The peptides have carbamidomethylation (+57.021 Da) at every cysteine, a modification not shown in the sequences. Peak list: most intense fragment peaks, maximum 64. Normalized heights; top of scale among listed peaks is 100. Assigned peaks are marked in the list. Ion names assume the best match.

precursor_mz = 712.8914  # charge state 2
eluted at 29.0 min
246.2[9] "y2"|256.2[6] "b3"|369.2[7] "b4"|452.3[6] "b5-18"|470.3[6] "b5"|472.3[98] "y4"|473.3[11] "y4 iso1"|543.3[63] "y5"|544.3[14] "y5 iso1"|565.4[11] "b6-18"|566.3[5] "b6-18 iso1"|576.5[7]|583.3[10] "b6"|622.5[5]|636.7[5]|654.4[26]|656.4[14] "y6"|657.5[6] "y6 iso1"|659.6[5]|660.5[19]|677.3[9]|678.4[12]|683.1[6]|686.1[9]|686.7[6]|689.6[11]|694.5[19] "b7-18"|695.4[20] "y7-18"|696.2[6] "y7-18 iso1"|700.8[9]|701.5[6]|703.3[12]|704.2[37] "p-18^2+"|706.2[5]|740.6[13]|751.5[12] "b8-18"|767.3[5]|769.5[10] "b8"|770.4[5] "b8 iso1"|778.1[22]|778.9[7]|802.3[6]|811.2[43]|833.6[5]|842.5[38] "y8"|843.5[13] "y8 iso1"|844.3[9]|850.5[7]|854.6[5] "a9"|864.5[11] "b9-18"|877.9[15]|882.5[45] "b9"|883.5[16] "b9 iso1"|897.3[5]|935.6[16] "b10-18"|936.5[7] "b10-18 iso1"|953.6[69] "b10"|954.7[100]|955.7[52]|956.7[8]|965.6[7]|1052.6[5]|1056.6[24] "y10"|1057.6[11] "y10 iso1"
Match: SPALTLEGIAPEAR - 99%
Molecular formula: C62H105N17O21 | Precursor error: +0.8 ppm | Matched intensity: 58% | Precursor neutral mass: 1423.768 Da

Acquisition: The sample is from Eubacterium limosum. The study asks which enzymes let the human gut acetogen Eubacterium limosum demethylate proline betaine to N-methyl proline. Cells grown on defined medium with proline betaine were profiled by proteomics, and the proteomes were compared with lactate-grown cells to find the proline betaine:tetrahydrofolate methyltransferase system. Proteolysis: trypsin. The data come from Orbitrap Fusion. Fragment tolerance: 0.5 m/z.